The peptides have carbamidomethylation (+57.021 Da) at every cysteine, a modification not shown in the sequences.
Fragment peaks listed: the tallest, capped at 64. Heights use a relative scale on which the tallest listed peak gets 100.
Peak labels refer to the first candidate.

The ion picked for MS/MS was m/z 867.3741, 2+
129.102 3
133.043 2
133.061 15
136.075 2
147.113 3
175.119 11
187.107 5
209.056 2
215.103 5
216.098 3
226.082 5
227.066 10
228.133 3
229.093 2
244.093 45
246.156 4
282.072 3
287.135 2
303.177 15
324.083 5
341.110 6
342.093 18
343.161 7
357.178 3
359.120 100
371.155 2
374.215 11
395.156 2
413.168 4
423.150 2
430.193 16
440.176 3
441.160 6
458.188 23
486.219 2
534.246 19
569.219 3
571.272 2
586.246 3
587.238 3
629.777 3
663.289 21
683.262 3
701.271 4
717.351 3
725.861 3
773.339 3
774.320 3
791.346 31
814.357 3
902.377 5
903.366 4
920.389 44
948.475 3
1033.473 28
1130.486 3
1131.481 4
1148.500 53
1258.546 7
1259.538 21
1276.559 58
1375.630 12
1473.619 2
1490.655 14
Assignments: {"175.119": "y1 +R", "246.156": "y2 +A", "303.177": "y3 +G", "374.215": "y4 +A", "534.246": "y5 +C", "663.289": "y6 +E", "791.346": "y7 +Q", "920.389": "y8 +E", "1033.473": "y9 +L", "1148.500": "y10 +D", "1276.559": "y11 +Q", "1375.630": "y12 +V", "1490.655": "y13 +D", "244.093": "b2 +DQ", "359.120": "b3 +D", "458.188": "b4 +V", "586.246": "b5 +Q", "701.271": "b6 +D", "814.357": "b7 +L", "773.339": "y7-H2O", "774.320": "y7-NH3", "902.377": "y8-H2O", "903.366": "y8-NH3", "1130.486": "y10-H2O", "1131.481": "y10-NH3", "1258.546": "y11-H2O", "1259.538": "y11-NH3", "629.777": "y11-H2O²⁺", "1473.619": "y13-NH3", "226.082": "b2-H2O", "227.066": "b2-NH3", "341.110": "b3-H2O", "342.093": "b3-NH3", "440.176": "b4-H2O", "441.160": "b4-NH3", "569.219": "b5-NH3", "683.262": "b6-H2O", "216.098": "a2", "430.193": "a4", "187.107": "int. DV-CO", "215.103": "int. DV", "228.133": "int. VQ", "343.161": "int. QDV", "357.178": "int. QDL", "486.219": "int. QDLE", "133.043": "imm(C(cam))"}
Assignment: DQDVQDLEQECAGAR
ID confidence: 99%
Chemical formula: C67H108N22O30S | Theoretical neutral mass: 1732.7322 Da | Precursor error: +0.8 ppm | Backbone bonds with an ion: 13 of 14 | Source protein: Ankyrin repeat protein 3 (GL50803_0061564, A0A644EY11) | Taxon: Giardia intestinalis | Order taken from the database: D1-Q2

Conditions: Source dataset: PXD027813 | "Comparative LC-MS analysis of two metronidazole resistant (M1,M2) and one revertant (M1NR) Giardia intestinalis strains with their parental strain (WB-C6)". Sampled organism(s): Giardia lamblia ATCC 50803. Sample details: material: trophozoite cells; medium: TYI-S-33; strain: WB-C6; genotype: parental, metronidazole sensitive. The proteins underwent trypsin digestion. The measurements used Q Exactive Plus as the mass spectrometer and HCD for fragmentation.